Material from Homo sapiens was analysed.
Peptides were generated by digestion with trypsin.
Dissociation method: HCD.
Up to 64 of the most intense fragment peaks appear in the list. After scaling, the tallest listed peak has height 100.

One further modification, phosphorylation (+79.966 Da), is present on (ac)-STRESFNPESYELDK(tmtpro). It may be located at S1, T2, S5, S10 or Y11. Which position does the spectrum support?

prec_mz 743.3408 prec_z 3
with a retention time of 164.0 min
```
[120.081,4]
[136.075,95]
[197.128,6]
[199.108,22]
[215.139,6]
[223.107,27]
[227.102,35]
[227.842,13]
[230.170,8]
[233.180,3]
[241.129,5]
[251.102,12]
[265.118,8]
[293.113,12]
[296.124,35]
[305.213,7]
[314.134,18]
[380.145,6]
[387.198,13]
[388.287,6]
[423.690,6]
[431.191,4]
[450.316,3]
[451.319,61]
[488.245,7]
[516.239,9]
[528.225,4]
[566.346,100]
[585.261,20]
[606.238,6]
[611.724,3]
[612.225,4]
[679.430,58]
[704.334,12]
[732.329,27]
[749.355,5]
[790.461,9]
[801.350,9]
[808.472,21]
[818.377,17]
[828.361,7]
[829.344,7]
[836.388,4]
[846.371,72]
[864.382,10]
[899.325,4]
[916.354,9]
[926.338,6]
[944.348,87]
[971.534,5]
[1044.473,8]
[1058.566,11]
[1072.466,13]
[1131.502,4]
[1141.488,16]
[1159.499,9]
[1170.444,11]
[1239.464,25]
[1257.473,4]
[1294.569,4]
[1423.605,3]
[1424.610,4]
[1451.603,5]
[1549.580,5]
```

With the modification at S5, the peptide reads (ac)-STRES(ph)FNPESYELDK(tmtpro). Agreement with b3 at 387.198 and b4 at 516.239 is found for S5 but not for T2. The signal assigned to b3 at 387.198 and b4 at 516.239 is compatible with S5 and not with S1. b7 at 944.348, y6 at 1058.566 and b9 at 1170.444 can be matched with the modification on S5, but not with it on S10.

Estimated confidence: very high
Explained peaks:
mz,ion
120.081,Imm-F
136.075,Imm-Y
199.108,PE-CO internal
223.107,SY-CO internal
227.102,PE internal
251.102,SY internal
265.118,YE-CO internal
293.113,YE internal
296.124,PES-H2O internal
305.213,tag ion
314.134,PES internal
380.145,ESY internal
387.198,b3
423.690,b7-H3PO4²⁺
451.319,y1
488.245,a4
516.239,b4
566.346,y2
585.261,b5-H3PO4
606.238,PESYE internal
679.430,y3
732.329,b6-H3PO4
790.461,y4-H2O
808.472,y4
846.371,b7-H3PO4
916.354,a7
926.338,b7-H2O
944.348,b7
971.534,y5
1058.566,y6
1072.466,b9-H3PO4
1159.499,b10-H3PO4
1170.444,b9
1239.464,b10-H2O
1257.473,b10
1451.603,b12-H3PO4
1549.580,b12